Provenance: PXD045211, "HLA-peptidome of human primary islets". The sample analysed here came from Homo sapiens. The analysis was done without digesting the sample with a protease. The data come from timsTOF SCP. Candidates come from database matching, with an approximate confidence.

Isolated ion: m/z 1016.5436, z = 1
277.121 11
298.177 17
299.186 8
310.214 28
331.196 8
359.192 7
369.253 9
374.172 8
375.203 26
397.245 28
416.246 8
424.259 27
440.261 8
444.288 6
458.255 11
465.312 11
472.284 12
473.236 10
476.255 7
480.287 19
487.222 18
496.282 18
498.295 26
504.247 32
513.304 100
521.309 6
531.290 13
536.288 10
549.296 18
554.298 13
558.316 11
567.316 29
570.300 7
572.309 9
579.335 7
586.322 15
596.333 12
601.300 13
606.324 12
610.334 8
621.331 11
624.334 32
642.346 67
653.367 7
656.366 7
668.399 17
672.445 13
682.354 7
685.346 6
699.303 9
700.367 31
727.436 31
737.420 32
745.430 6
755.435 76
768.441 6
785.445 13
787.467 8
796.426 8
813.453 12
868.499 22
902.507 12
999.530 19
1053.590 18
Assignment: NLFEPVINA [99%]
Modifications: none
Chemical formula: C47H73N11O14
Monoisotopic mass: 1015.5338 Da
Mass error: +2.4 ppm
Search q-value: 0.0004
Stretches of unproven order: L2-F3, N8-A9
Fragment annotation:
310.21,internal PVI
374.17,internal FEP
375.20,b3
424.26,internal PVIN
473.24,internal FEPV
476.26,a4
487.22,b4-NH3
496.28,y5-NH3
504.25,b4
513.30,y5
601.30,b5
624.33,y6-H2O
642.35,y6
682.35,b6-H2O
700.37,b6
796.43,b7-NH3
813.45,b7
902.51,y8